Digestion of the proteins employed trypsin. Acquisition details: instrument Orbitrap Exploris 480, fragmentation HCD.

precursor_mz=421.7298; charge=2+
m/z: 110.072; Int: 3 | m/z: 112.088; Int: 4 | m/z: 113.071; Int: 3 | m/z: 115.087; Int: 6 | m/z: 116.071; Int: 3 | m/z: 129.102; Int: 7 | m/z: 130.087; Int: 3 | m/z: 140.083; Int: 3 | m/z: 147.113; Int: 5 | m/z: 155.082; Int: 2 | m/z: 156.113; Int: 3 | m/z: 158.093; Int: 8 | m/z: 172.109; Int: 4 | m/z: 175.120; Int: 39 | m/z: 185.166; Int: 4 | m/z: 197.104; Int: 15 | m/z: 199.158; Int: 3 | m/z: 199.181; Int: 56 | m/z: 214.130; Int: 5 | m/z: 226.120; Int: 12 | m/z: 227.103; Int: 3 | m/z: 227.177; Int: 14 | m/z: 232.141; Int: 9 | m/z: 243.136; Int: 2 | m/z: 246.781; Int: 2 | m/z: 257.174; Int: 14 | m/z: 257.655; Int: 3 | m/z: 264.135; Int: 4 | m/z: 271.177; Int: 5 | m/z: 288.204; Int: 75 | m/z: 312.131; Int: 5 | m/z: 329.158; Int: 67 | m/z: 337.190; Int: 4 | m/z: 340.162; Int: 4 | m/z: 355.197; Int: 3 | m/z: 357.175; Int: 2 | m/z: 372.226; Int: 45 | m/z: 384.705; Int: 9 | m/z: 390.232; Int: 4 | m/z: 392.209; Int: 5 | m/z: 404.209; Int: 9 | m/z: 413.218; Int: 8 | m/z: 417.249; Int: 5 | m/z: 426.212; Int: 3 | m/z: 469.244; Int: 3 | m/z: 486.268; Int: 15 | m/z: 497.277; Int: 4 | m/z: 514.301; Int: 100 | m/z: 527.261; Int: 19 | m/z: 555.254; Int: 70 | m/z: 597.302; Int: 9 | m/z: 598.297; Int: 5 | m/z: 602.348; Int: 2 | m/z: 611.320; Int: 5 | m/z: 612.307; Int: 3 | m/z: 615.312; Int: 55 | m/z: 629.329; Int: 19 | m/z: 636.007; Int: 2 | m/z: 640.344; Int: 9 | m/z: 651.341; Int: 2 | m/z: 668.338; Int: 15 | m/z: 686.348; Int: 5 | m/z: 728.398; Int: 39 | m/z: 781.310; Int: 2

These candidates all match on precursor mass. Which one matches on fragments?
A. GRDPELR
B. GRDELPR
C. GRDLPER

GRDPELR (A). b and y ions that find a matching peak: 11 for A, 7 for B and 7 for C.

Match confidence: almost certain, 98%
Annotation:
514.301 y(4)
288.204 y(2)
555.254 b(5)
329.158 b(3)
175.120 y(1)
629.329 y(5)
527.261 a(5)
197.104 b(2)-NH3
668.338 b(6)
640.344 a(6)
384.705 y(6)-NH3²⁺
158.093 y(1)-NH3
413.218 p-NH3²⁺
271.177 y(2)-NH3
214.130 b(2)
611.320 y(5)-H2O
417.249 y(3)
312.131 b(3)-NH3
112.088 imm(R-NH3)
497.277 y(4)-NH3
426.212 b(4)
257.655 y(4)²⁺
612.307 y(5)-NH3
227.103 internal PE
243.136 internal EL